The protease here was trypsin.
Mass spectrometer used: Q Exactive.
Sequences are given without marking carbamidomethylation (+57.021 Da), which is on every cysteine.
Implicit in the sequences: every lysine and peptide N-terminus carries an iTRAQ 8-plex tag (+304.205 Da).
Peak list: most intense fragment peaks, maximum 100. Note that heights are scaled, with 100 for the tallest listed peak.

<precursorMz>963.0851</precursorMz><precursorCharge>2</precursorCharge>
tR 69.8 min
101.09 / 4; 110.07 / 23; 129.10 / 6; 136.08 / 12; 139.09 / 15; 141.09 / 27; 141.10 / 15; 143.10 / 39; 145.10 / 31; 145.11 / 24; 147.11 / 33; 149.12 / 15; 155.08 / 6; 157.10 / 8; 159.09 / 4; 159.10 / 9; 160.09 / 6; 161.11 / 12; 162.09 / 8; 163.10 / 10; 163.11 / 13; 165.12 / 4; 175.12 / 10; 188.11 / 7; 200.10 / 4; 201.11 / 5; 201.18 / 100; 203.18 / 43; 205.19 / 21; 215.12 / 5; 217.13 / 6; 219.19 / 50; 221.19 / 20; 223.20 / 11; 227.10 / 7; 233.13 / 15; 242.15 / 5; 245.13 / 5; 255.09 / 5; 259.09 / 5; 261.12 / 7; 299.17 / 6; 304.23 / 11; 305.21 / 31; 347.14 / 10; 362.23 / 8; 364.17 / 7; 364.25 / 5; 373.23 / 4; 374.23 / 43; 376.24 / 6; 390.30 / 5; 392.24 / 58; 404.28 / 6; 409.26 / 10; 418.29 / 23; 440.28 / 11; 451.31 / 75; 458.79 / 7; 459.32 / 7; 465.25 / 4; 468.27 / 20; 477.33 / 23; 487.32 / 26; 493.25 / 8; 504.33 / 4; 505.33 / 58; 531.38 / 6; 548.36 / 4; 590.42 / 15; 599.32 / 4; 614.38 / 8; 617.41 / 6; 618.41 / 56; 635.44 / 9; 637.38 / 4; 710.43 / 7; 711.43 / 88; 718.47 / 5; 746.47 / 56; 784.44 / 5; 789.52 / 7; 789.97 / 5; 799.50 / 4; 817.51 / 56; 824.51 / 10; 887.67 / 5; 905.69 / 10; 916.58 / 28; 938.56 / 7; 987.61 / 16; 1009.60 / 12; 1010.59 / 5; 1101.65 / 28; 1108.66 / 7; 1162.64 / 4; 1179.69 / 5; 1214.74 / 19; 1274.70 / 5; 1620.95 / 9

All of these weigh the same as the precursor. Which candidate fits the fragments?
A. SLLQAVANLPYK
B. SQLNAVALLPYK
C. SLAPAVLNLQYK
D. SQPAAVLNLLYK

A: SLLQAVANLPYK. Matching b and y ions: 17 for A, 7 for B, 4 for C and 3 for D.

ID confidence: near certain, 99%
Explained peaks: [(711.43, "y3"), (451.31, "y1"), (392.24, "b1"), (505.33, "b2"), (618.41, "b3"), (817.51, "b5"), (746.47, "b4"), (305.21, "cleaved tag"), (1101.65, "b8"), (916.58, "b6"), (487.32, "b2-H2O"), (477.33, "a2"), (1214.74, "b9"), (987.61, "b7"), (233.13, "internal PY-CO"), (590.42, "a3"), (136.08, "Y immonium"), (1009.60, "y6"), (824.51, "y4"), (614.38, "y2"), (1108.66, "y7"), (789.52, "a5"), (261.12, "internal PY"), (938.56, "y5"), (299.17, "internal QAV"), (1179.69, "y8"), (718.47, "a4"), (364.25, "a1"), (242.15, "internal LQ"), (200.10, "internal QA"), (799.50, "b5-H2O")]